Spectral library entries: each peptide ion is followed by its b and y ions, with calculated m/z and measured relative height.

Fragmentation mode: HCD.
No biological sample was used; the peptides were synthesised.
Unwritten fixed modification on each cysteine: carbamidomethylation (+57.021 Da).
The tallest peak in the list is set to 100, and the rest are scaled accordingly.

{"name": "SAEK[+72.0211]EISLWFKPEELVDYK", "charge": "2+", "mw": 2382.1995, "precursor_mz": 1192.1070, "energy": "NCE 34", "peakList": [[147.1128, 26, "y1"], [159.0764, 10, "b2"], [288.1190, 12, "b3"], [310.1761, 65, "y2"], [425.2031, 31, "y3"], [488.2351, 37, "b4"], [524.2715, 14, "y4"], [617.2777, 52, "b5"], [637.3555, 15, "y5"], [730.3618, 14, "b6"], [766.3981, 10, "y6"], [783.9138, 2, "y12(2+)"], [817.3938, 15, "b7"], [895.4407, 3, "y7"], [930.4749, 12, "b15(2+)"], [930.4778, 12, "b8"], [992.4935, 100, "y8"], [1048.5511, 3, "y16(2+)"], [1116.5571, 9, "b9"], [1120.5885, 28, "y9"], [1263.6256, 5, "b10"], [1267.6569, 31, "y10"], [1453.7362, 33, "y11"], [1566.8203, 13, "y12"], [1653.8523, 24, "y13"], [1766.9364, 9, "y14"], [1895.9790, 5, "y15"]]}

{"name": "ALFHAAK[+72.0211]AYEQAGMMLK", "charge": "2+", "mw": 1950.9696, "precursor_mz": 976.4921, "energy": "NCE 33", "peakList": [[147.1128, 100, "y1"], [185.1284, 52, "b2"], [260.1969, 65, "y2"], [391.2374, 40, "y3"], [469.2558, 53, "b4"], [540.2929, 74, "b5"], [579.2993, 41, "y5"], [611.3300, 47, "b6"], [650.3364, 47, "y6"], [651.8275, 41, "b11(2+)"], [687.3461, 33, "b12(2+)"], [810.8973, 48, "y14(2+)"], [1070.5009, 40, "y9"], [1141.5381, 58, "y10"], [1174.5891, 53, "b10"], [1412.6913, 83, "y12"], [1483.7284, 38, "y13"], [1620.7872, 43, "y14"]]}

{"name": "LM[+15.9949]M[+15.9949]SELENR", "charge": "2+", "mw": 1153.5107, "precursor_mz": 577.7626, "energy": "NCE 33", "peakList": [[175.1190, 33, "y1"], [261.1267, 34, "b2"], [266.1479, 2, "y4(2+)"], [289.1619, 35, "y2"], [408.1621, 7, "b3"], [418.2045, 25, "y3"], [447.7029, 8, "y7(2+)"], [495.1942, 3, "b4"], [521.2206, 25, "y8(2+)"], [531.2885, 32, "y4"], [624.2368, 2, "b5"], [660.3311, 32, "y5"], [747.3632, 86, "y6"], [894.3986, 100, "y7"], [1041.4340, 6, "y8"]]}

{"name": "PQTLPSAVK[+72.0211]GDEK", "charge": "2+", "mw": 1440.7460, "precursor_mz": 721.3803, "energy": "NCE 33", "peakList": [[147.1128, 10, "y1"], [226.1186, 34, "b2"], [276.1554, 6, "y2"], [327.1663, 36, "b3"], [440.2504, 8, "b4"], [448.2038, 8, "y4"], [501.7588, 3, "y9(2+)"], [648.3199, 16, "y5"], [648.3275, 16, "b12(2+)"], [747.3883, 5, "y6"], [818.4254, 4, "y7"], [905.4575, 4, "y8"], [1002.5102, 100, "y9"], [1115.5942, 15, "y10"], [1216.6420, 24, "y11"]]}

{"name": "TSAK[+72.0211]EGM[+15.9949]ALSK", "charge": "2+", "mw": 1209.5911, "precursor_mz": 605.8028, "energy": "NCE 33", "peakList": [[147.1128, 24, "y1"], [234.1448, 12, "y2"], [260.1241, 3, "b3"], [460.2402, 14, "b4"], [589.2828, 6, "b5"], [622.3229, 67, "y6"], [751.3655, 100, "y7"], [793.3397, 4, "b7"], [951.4816, 69, "y8"], [1022.5187, 36, "y9"]]}

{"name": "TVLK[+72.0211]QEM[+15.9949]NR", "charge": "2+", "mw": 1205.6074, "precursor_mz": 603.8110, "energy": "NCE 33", "peakList": [[175.1190, 69, "y1"], [201.1234, 92, "b2"], [289.1619, 8, "y2"], [314.2074, 36, "b3"], [436.1973, 13, "y3"], [447.2109, 21, "y6(2+)"], [503.7529, 21, "y7(2+)"], [514.3235, 6, "b4"], [565.2399, 36, "y4"], [693.2985, 100, "y5"], [1006.4986, 95, "y7"]]}

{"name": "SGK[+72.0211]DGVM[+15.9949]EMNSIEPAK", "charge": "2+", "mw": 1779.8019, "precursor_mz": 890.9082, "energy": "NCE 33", "peakList": [[147.1128, 19, "y1"], [218.1499, 21, "y2"], [315.2027, 100, "y3"], [345.1768, 57, "b3"], [444.2453, 29, "y4"], [460.2038, 19, "b4"], [517.2253, 7, "b5"], [557.3293, 8, "y5"], [616.2937, 9, "b6"], [644.3614, 9, "y6"], [669.2892, 9, "b12(2+)"], [758.4043, 17, "y7"], [889.4448, 10, "y8"], [1018.4874, 19, "y9"], [1165.5228, 26, "y10"], [1264.5912, 4, "y11"], [1321.6127, 18, "y12"], [1436.6396, 19, "y13"]]}

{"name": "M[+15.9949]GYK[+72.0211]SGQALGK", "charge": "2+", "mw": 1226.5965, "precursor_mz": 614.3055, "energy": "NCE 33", "peakList": [[147.1128, 100, "y1"], [204.1343, 45, "y2"], [205.0641, 32, "b2"], [317.2183, 17, "y3"], [368.1275, 41, "b3"], [388.2554, 20, "y4"], [573.3355, 22, "y6"], [660.3675, 98, "y7"], [860.4836, 54, "y8"], [1023.5469, 10, "y9"], [1080.5684, 17, "y10"], [1081.4983, 22, "b10"]]}

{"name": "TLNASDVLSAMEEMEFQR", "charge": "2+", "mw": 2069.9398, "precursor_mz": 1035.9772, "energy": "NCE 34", "peakList": [[175.1190, 78, "y1"], [215.1390, 28, "b2"], [329.1819, 37, "b3"], [400.2191, 40, "b4"], [579.2885, 17, "y4"], [710.3290, 12, "y5"], [735.3418, 11, "y12(2+)"], [814.4305, 10, "b8"], [839.3716, 11, "y6"], [1099.4547, 35, "y8"], [1170.4918, 30, "y9"], [1257.5238, 90, "y10"], [1370.6079, 100, "y11"], [1469.6763, 38, "y12"], [1671.7352, 27, "y14"]]}